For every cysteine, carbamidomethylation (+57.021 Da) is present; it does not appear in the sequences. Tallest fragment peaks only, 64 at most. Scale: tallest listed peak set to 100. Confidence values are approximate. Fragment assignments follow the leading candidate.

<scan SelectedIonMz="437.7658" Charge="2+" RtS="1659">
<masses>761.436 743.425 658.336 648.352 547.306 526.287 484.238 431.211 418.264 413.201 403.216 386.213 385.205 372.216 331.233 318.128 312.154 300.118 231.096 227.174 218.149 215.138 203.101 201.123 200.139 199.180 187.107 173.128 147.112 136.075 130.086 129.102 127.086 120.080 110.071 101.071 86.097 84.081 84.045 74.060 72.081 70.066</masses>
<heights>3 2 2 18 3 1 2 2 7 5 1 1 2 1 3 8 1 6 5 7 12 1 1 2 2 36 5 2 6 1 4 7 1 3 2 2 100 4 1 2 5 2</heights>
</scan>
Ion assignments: 86.10 -> imm L/I | 199.18 -> a2 | 648.35 -> y6 | 218.15 -> y2 | 318.13 -> int(TES) | 418.26 -> y4 | 129.10 -> y1-H2O | 227.17 -> b2 | 147.11 -> y1 | 300.12 -> int(TES-H2O) | 231.10 -> int(TE) | 84.08 -> imm K-NH3 | 130.09 -> y1-NH3 | 761.44 -> y7 | 331.23 -> y3 | 547.31 -> y5 | 743.43 -> y7-H2O | 200.14 -> y2-H2O | 431.21 -> int(LTES) | 201.12 -> y2-NH3 | 74.06 -> imm T | 215.14 -> int(LT) | 203.10 -> int(TE-CO) | 84.05 -> imm E-H2O | 372.22 -> y7-H2O 2+ | 526.29 -> b5-H2O
Match: LLTESIAK (0.99)
Elemental formula: C39H71N9O13
Error: -0.1 ppm
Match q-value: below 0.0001
Species: Phaeodactylum tricornutum
Order not fixed by the main ion series: none

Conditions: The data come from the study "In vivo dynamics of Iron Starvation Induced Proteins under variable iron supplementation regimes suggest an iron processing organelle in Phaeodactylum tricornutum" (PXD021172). The sample comes from Phaeodactylum tricornutum. The sample: material: cells. The protease used was trypsin. Instrument = Q Exactive Plus.